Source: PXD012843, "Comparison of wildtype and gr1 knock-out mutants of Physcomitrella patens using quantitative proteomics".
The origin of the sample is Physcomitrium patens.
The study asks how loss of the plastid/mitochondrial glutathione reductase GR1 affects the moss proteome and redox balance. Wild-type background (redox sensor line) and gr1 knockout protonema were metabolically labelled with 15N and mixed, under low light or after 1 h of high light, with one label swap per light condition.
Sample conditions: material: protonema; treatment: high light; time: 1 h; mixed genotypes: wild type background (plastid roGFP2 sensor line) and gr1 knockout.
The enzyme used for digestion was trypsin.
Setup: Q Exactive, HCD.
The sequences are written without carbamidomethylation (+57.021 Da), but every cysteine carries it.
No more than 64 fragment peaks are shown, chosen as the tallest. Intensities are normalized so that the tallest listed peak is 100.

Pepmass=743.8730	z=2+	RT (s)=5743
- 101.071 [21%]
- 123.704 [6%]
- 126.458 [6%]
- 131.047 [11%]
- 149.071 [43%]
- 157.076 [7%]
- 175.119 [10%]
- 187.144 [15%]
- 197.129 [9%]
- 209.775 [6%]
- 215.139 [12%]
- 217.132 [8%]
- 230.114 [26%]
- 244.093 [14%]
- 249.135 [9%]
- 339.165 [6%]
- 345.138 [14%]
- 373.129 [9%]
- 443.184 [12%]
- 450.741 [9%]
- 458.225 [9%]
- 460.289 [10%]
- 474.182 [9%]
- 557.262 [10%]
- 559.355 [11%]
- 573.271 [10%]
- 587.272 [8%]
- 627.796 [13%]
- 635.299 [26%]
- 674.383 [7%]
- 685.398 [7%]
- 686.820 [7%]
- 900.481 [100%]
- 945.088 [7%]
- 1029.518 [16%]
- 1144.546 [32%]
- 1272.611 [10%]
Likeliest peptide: ITQDEPEDVTLAR
Assignment confidence: medium
Alternative assignments: ITQDEPEDVTIAR [very low]
These differ only by I and L, which have the same mass.
Fragment ions (top candidate):
  101.07 immonium Q
  175.12 y1
  187.14 a2
  197.13 b2-H2O
  215.14 b2
  230.11 int(TQ)
  244.09 int(QD)
  345.14 int(TQD)
  450.74 y8²⁺
  458.23 b4
  460.29 y4
  474.18 int(TQDE)
  559.36 y5
  587.27 b5
  627.80 y11-H2O²⁺
  674.38 y6
  900.48 y8
  1029.52 y9
  1144.55 y10
  1272.61 y11